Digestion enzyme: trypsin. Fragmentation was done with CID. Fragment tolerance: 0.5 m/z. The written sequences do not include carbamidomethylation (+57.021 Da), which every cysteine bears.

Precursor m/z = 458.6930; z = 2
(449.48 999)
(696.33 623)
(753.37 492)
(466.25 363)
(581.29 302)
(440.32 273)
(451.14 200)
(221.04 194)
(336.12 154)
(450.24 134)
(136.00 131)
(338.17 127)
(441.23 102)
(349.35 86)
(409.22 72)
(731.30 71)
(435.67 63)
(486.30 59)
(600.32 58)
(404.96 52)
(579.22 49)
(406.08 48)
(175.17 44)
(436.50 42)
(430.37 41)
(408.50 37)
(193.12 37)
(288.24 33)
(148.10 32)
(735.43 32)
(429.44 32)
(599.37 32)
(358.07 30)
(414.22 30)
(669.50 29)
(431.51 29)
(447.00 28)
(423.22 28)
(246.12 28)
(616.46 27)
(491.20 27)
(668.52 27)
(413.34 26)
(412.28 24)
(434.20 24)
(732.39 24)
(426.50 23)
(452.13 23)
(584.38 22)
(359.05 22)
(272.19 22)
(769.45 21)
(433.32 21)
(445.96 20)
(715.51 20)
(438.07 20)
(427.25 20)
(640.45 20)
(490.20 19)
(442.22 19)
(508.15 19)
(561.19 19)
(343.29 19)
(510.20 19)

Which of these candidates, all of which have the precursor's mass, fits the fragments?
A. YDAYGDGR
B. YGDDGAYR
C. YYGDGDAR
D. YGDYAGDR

Answer: B, YGDDGAYR. In terms of matched b and y ions, the counts are 2 for A, 12 for B, 3 for C and 6 for D.

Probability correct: 99%
Fragment assignments:
175.17  y1
193.12  a2
221.04  b2
336.12  b3
338.17  y2
409.22  y3
449.48  p-H2O^2
451.14  b4
452.13  b4 13C
466.25  y4
490.20  b5-H2O
508.15  b5
561.19  b6-H2O
579.22  b6
581.29  y5
696.33  y6
753.37  y7